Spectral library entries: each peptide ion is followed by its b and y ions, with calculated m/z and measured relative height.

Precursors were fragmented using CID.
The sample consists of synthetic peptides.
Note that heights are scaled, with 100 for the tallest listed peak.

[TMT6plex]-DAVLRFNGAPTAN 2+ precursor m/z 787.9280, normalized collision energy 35
345.197   30 b1 | 402.198   19 y4 | 416.234   10 b2 | 473.235   2 y5 | 515.303   16 b3
523.303   7 b7(2+) | 530.257   1 y6 | 551.814   9 b8(2+) | 587.333   36 b9(2+) | 615.833   1 y12(2+)
628.387   12 b4 | 635.859   14 b10(2+) | 644.300   2 y7 | 686.383   32 b11(2+) | 721.901   100 b12(2+)
931.556   3 b6 | 947.469   7 y9 | 1045.599   8 b7 | 1060.553   7 y10 | 1102.621   5 b8
1159.622   5 y11 | 1173.658   51 b9 | 1230.659   26 y12 | 1371.758   1 b11 | 1442.795   1 b12

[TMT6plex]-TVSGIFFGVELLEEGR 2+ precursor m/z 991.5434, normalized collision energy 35
331.218   19 b1 | 361.183   14 y3 | 430.286   28 b2 | 472.756   2 y8(2+) | 490.226   9 y4
501.267   3 y9(2+) | 517.318   22 b3 | 574.340   48 b4 | 603.310   10 y5 | 687.424   60 b5
716.394   40 y6 | 834.492   60 b6 | 845.436   24 y7 | 944.505   9 y8 | 981.561   36 b7
1001.526   45 y9 | 1038.582   29 b8 | 1137.651   33 b9 | 1148.595   60 y10 | 1266.693   43 b10
1295.663   100 y11 | 1379.777   19 b11 | 1408.747   17 y12 | 1465.769   48 y13 | 1492.861   19 b12
1552.801   78 y14 | 1621.904   26 b13 | 1651.869   41 y15 | 1750.946   17 b14 | 1807.968   9 b15

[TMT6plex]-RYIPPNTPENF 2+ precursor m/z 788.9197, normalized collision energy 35
386.271   2 b1 | 506.225   4 y4 | 536.311   2 b7(2+) | 549.335   4 b2 | 607.272   2 y5
649.359   10 b9(2+) | 662.419   26 b3 | 706.380   19 b10(2+) | 759.471   100 b4 | 818.368   90 y7
915.421   28 y8 | 970.567   2 b6 | 1028.505   2 y9 | 1071.615   5 b7

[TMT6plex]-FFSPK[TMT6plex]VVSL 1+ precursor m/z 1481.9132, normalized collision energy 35
524.307   5 b2 | 611.339   9 b3 | 774.529   1 y5 | 871.581   45 y6 | 958.613   17 y7
1065.650   59 b5 | 1105.682   21 y8 | 1164.718   93 b6 | 1263.786   100 b7 | 1350.819   34 b8

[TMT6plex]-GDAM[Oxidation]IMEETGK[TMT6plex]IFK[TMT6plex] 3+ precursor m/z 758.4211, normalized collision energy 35
402.219   50 b2 | 523.344   50 y2 | 576.381   100 y6(2+) | 640.903   50 y7(2+) | 936.522   50 y12(2+)
1050.708   50 y5